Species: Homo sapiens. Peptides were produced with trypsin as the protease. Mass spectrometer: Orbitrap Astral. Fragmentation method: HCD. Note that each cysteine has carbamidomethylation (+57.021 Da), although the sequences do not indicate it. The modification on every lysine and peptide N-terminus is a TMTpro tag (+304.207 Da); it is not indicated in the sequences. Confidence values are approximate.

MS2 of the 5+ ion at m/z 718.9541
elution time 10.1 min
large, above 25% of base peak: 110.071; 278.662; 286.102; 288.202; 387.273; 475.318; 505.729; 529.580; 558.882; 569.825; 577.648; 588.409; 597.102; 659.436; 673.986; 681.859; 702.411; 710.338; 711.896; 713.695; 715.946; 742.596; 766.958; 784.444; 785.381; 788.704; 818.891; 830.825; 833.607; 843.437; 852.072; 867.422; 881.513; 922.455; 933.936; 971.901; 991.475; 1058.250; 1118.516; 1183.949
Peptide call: AVLASM(ox)DNENMHTPDIGGQGTTSEAIQDVIR
Estimated probability: 0.50
Runners-up: AVLASMDNENM(ox)HTPDIGGQGTTSEAIQDVIR (0.10); something else (0.40)
Too few site-determining ions to place the modification firmly.
Peak annotations (top candidate):
y2	288.202
y3	387.273
b2	475.318
b3	588.409
b4	659.436
immonium H	110.071